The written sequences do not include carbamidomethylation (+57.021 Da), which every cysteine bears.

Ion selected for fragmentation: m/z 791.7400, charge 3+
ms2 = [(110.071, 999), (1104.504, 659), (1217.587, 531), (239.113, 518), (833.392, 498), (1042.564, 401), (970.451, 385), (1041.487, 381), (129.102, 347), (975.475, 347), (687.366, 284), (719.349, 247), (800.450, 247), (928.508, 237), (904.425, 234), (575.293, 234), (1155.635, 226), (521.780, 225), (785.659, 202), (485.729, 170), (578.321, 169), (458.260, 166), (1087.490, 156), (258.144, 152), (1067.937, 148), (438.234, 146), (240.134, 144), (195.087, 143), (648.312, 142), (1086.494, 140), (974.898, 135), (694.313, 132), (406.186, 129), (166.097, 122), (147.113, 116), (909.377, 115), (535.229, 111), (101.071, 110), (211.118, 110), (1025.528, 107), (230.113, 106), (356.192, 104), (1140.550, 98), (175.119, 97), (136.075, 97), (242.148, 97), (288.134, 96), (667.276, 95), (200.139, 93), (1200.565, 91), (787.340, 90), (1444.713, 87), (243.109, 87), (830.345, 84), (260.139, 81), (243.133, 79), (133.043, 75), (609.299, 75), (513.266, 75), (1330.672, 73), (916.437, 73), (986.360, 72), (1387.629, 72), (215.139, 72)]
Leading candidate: KETVTQLQNIIEANSQHYQK at M+1
P(correct): 90%
Monoisotopic mass: 2371.2132 Da | Matched intensity: 55% | Cleavages seen: 12 of 19 | Organism: Homo sapiens | Measured neutral mass: 2372.198 Da (M+1 peak) | Stretches of unproven order: K1-E2, T3-V4, T5-Q6, E12-A13, N14-Q16, Y18-Q19
Peaks accounted for: 101.071 = Q immonium, 110.071 = H immonium, 129.102 = y(1)-H2O, 136.075 = Y immonium, 147.113 = y(1), 215.139 = internal IE-CO, 230.113 = internal TQ, 240.134 = b(2)-H2O, 242.148 = internal QL, 243.109 = internal QN, 243.133 = internal IE, 258.144 = b(2), 356.192 = internal LQN, 438.234 = y(3), 458.260 = b(4), 513.266 = b(9)-NH3^2+, 521.780 = b(9)^2+, 575.293 = y(4), 578.321 = b(10)^2+, 609.299 = y(10)^2+, 687.366 = b(6), 800.450 = b(7), 904.425 = y(7), 928.508 = b(8), 1025.528 = b(9)-NH3, 1086.494 = y(9)-H2O, 1087.490 = y(9)-H2O 13C, 1104.504 = y(9), 1155.635 = b(10), 1200.565 = y(10)-NH3, 1217.587 = y(10), 1330.672 = y(11), 1444.713 = y(12)

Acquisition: The sample is from Homo sapiens. Enzyme: trypsin. The experiment used HCD for fragmentation.